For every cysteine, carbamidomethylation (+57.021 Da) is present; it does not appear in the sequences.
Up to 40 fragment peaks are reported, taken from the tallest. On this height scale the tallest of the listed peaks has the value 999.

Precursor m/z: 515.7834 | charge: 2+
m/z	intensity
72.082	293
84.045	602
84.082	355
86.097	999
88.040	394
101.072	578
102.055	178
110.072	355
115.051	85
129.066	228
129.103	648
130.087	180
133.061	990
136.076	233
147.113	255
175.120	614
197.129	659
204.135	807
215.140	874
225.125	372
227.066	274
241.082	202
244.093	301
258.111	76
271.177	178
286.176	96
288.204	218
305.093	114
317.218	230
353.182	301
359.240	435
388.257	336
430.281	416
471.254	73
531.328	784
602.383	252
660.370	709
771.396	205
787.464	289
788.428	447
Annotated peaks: 147.113 [y1 +K], 204.135 [y2 +G], 317.218 [y3 +I], 388.257 [y4 +A], 602.383 [y6 +TI], 787.464 [y8 +GQ], 244.093 [b2 +DQ], 129.103 [y1-18], 130.087 [y1-17], 227.066 [b2-17], 88.040 [a1], 286.176 [int. TIA], 84.045 [imm. Q-17], 84.082 [imm. K-17], 86.097 [imm. L/I], 101.072 [imm. Q]
Best match: DQGQTIAIGK
Estimated probability: 98%
Monoisotopic mass: 1029.5455 Da
Matched intensity: 42%
Protein's organism: Sordaria macrospora
Stretches of unproven order: D1-Q2, G3-Q4, T5-I6

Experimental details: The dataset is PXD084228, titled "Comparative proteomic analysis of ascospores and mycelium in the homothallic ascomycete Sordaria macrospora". Sample organism: Sordaria macrospora. Sample details: genotype: wild type; medium: SWG medium. Protein digestion was performed with trypsin. These are HCD spectra acquired on Q Exactive HF.